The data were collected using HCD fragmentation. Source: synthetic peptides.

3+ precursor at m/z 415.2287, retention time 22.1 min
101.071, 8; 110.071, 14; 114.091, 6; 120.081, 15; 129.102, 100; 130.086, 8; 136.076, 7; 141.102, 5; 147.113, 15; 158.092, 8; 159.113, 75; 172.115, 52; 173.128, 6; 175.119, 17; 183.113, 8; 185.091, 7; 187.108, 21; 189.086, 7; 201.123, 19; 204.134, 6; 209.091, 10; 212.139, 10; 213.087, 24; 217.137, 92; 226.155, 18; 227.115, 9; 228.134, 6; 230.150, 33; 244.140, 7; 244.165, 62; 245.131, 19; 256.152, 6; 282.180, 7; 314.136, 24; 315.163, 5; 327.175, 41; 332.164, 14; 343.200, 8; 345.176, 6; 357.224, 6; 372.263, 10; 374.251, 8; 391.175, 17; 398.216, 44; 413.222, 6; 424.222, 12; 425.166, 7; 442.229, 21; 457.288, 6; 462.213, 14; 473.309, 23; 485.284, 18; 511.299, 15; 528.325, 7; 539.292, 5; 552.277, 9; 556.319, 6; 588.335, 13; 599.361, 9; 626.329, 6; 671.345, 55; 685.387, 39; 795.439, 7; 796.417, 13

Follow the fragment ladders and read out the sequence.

Precursor record: m/z 415.2287 | charge 3+ | neutral mass 1242.664 Da.

y ions, from the C-terminus, starting at water plus a proton (19.018):
y1 147.113: +128.095 = K
y2 244.165: +97.052 = P
y3 372.263: +128.098 = K
y4 473.309: +101.046 = T
y5 588.335: +115.026 = D
y6 685.387: +97.052 = P
Delta mass, final y ion to intact peptide (MH+): 558.28 = a gap, left open

Starting from a proton (1.007), the b series reads from the N-terminus:
b2 245.131: +244.124 = a gap (could be F + P, or L/I + M, in either order)
b3 332.164: +87.033 = S

The complement of y 685.387 lies 227.13 from b 332.164: a gap (could be A + R, or L/I + N, or Q + V, in either order)

What the steps support is [gap 244.124]S[gap 227.13]PDTKPK; they leave the rest open.

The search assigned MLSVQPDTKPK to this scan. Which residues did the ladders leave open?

244.124 Da is ML, whose residues add up to 244.125.
227.13 Da is VQ, whose residues add up to 227.127.
The peptide's calculated mass is 1242.664 Da.

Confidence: confident, 99%
Ions assigned: 129.102 (y1-18), 217.137 (a2), 244.165 (y2), 685.387 (y6), 314.136 (int(PDT)), 473.309 (y4), 442.229 (int(PDTK)), 245.131 (b2), 226.155 (y2-18), 147.113 (y1), 332.164 (b3), 796.417 (y7-17), 588.335 (y5), 372.263 (y3), 101.071 (imm(Q)), 130.086 (y1-17), 343.200 (y6^2), 795.439 (y7-18), 413.222 (b4-18), 345.176 (int(DTK))